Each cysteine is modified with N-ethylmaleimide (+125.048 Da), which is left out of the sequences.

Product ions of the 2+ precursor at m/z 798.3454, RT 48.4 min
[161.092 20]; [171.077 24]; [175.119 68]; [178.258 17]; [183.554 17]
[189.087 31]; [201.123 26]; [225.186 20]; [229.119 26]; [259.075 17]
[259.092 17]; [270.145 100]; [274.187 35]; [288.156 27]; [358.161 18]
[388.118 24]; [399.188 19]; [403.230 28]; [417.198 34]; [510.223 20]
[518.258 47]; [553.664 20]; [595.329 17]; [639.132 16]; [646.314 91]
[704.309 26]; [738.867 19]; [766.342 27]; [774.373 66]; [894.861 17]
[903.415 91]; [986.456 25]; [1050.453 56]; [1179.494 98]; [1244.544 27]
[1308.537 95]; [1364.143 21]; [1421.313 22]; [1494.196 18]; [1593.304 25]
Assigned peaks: 175.12 y1 +R, 274.19 y2 +V, 403.23 y3 +E, 518.26 y4 +D, 646.31 y5 +Q, 774.37 y6 +Q, 903.42 y7 +E, 1050.45 y8 +M(ox), 1179.49 y9 +E, 1308.54 y10 +E, 704.31 y11 2+ +V, 189.09 b2 +ST, 288.16 b3 +V, 417.20 b4 +E, 986.46 y8-CH4SO, 1244.54 y10-CH4SO, 171.08 b2-H2O, 270.15 b3-H2O, 399.19 b4-H2O, 161.09 a2, 766.34 parent-CH4SO 2+, 201.12 int. TV, 229.12 int. VE, 259.09 int. EE, 358.16 int. VEE
Proposed sequence: STVEEM(ox)EQQDEVR [very high]
Mass error: -1.1 ppm
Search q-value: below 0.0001
Protein: Dual 3',5'-cyclic-AMP and -GMP phosphodiesterase 11 (Pde11, Q9VJ79)
Protein's organism: Drosophila melanogaster
Measured neutral mass: 1594.676 Da

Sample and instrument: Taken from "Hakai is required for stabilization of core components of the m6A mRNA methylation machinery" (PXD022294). This sample is of Drosophila melanogaster origin. Sample details: strain: S2R+; material: cells; genotype: control knockdown (lacZ dsRNA). The enzyme used for digestion was trypsin. MS/MS on Q Exactive Plus, fragmentation by HCD.